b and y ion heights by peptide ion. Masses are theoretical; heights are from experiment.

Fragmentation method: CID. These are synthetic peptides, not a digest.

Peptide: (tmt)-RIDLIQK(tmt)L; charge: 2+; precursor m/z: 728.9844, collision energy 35
386.271 13 b1
484.808 1 b6^2
489.360 15 y2
499.355 5 b2
614.382 100 b3
617.418 16 y3
663.437 35 b7^2
730.502 2 y4
840.550 9 b5
843.586 100 y5
958.613 13 y6
968.609 12 b6
1071.698 20 y7

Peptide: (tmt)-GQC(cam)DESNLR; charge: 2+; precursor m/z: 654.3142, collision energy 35
245.143 2 y4^2
287.192 5 b1
288.203 4 y2
402.246 3 y3
415.250 7 b2
489.278 33 y4
511.222 5 y8^2
575.281 16 b3
618.321 100 y5
690.308 94 b4
733.348 7 y6
819.350 43 b5
893.378 11 y7
906.382 10 b6
1020.425 18 b7
1021.437 11 y8
1133.509 16 b8

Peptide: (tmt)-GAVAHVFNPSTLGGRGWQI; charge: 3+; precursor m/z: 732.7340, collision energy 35
287.192 1 b1
330.185 2 y5^2
333.200 43 b5^2
358.229 3 b2
358.696 2 y6^2
382.734 27 b6^2
456.269 20 b7^2
457.297 12 b3
503.261 1 y4
513.290 62 b8^2
528.334 31 b4
561.817 9 b9^2
586.315 13 y11^2
605.333 9 b10^2
643.336 5 y12^2
655.856 100 b11^2
659.362 5 y5
665.393 21 b5
712.398 23 b12^2
716.384 6 y6
716.870 13 y13^2
740.909 1 b13^2
764.462 7 b6
766.404 3 y14^2
769.420 1 b14^2
773.405 2 y7
834.934 3 y15^2
847.470 3 b15^2
870.452 2 y16^2
886.489 2 y8
911.530 7 b7
919.987 9 y17^2
955.505 2 y18^2
969.021 3 b17^2
987.537 8 y9
1025.573 8 b8
1033.050 1 b18^2
1074.569 5 y10
1171.622 26 y11
1285.665 8 y12
1310.705 2 b11
1432.733 6 y13
1531.802 1 y14

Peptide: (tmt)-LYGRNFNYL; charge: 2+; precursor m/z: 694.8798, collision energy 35
295.165 5 y2
343.254 27 b1
360.224 7 b4^2
409.208 4 y3
413.714 1 y6^2
417.245 10 b5^2
490.779 6 b6^2
506.318 16 b2
547.801 72 b7^2
556.277 7 y4
563.339 14 b3
629.333 100 b8^2
719.440 8 b4
826.421 2 y6
833.483 2 b5
883.442 19 y7
980.552 4 b6
1046.505 50 y8
1094.594 11 b7
1257.658 1 b8

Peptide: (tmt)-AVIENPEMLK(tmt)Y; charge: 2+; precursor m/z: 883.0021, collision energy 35
301.207 17 b1
400.276 35 b2
513.360 28 b3
539.339 20 y2
642.402 43 b4
652.423 12 y3
683.368 2 y9^2
756.445 55 b5
783.464 29 y4
792.465 100 b10^2
853.498 8 b6
912.506 5 y5
982.541 15 b7
1009.559 72 y6
1113.581 11 b8
1123.602 40 y7
1226.665 17 b9
1252.645 35 y8
1365.729 28 y9
1464.797 13 y10

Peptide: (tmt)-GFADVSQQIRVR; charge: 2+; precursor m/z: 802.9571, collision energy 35
274.187 2 y2
287.192 2 b1
430.288 2 y3
434.260 5 b2
493.299 9 y8^2
505.297 4 b3
543.373 2 y4
586.331 1 y10^2
620.324 100 b4
659.865 3 y11^2
666.367 8 b10^2
671.431 3 y5
715.901 13 b11^2
719.393 6 b5
886.522 5 y7
934.483 3 b7
985.590 73 y8
1062.542 4 b8
1100.617 4 y9
1175.626 3 b9
1331.727 4 b10
1430.795 11 b11

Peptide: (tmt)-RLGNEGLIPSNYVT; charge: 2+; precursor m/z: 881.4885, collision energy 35
386.271 2 b1
485.288 2 b7^2
499.355 2 b2
541.830 9 b8^2
590.356 3 b9^2
633.872 4 b10^2
670.420 3 b4
680.325 30 y6
690.893 33 b11^2
772.425 100 b12^2
793.409 5 y7
799.462 16 b5
821.959 84 b13^2
856.484 3 b6
906.493 1 y8
963.515 4 y9
969.568 11 b7
1082.652 94 b8
1263.622 1 y12
1266.737 2 b10
1380.780 2 b11
1543.843 1 b12

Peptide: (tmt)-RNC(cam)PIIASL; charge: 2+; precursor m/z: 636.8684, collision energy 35
219.134 5 y2
290.171 1 y3
379.202 4 b4^2
386.271 2 b1
403.255 2 y4
435.745 31 b5^2
492.287 60 b6^2
500.314 3 b2
516.339 8 y5
527.805 77 b7^2
571.321 100 b8^2
613.392 5 y6
660.345 3 b3
773.423 1 y7
870.482 9 b5
983.566 9 b6
1054.603 7 b7

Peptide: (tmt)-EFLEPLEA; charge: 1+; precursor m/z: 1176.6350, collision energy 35
359.213 4 b1
429.234 1 y4
506.281 14 b2
619.365 22 b3
748.408 100 b4
845.461 4 b5
958.545 16 b6
1087.587 45 b7

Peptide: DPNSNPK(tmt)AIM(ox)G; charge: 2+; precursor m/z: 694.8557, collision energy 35
213.087 2 b2
223.075 7 y2
327.130 3 b3
336.159 7 y3
382.731 3 y5^2
407.196 5 y4
414.162 14 b4
431.257 59 y6^2
488.278 7 y7^2
491.761 6 b7^2
527.280 7 b8^2
528.205 27 b5
531.794 11 y8^2
583.822 38 b9^2
588.816 19 y9^2
625.258 7 b6
637.342 28 y10^2
657.340 100 b10^2
764.454 5 y5
861.507 79 y6
975.549 21 y7
982.516 9 b7
1053.553 9 b8
1062.582 10 y8
1166.637 21 b9